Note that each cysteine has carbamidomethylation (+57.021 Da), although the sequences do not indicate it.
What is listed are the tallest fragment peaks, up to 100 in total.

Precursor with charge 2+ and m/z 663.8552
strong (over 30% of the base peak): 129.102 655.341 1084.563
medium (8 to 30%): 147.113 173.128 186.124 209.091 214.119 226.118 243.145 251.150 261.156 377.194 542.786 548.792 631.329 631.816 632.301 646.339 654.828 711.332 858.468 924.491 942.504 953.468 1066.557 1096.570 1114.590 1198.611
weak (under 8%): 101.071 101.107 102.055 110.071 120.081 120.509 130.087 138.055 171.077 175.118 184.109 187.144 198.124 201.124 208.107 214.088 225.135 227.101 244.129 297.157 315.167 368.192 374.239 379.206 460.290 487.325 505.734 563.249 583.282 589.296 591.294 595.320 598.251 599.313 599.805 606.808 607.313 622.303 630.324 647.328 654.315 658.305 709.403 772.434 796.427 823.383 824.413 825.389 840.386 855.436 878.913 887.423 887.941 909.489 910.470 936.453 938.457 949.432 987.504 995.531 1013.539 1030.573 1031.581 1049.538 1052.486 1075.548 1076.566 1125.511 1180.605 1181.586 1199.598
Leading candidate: KNPEGANEIINK (high)
PTMs: none
Chemical formula: C56H95N17O20
Matched intensity: 51%
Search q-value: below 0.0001
Residues whose order the peaks leave open: G5-N7
Peaks accounted for: a1 101.107; immonium E 102.055; y1-H2O 129.102; y1-NH3 130.087; y1 147.113; b2-H2O 225.135; b2-NH3 226.118; b2 243.145; y2-NH3 244.129; y2 261.156; y3 374.239; y4 487.325; y10++ 542.786; y11-NH3++ 591.294; y11++ 599.805; parent-NH3++ 655.341; b7 711.332; b8 840.386; y8 858.468; b9-NH3 936.453; b9 953.468; y9 987.504; b10-NH3 1049.538; b10 1066.557; y10 1084.563; b11 1180.605; y11-NH3 1181.586; y11 1198.611

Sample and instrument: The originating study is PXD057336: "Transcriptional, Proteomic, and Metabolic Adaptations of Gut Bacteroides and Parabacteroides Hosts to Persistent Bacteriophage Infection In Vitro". Proteins were proteolysed with trypsin. Recorded with HCD fragmentation (instrument: Orbitrap Exploris 480).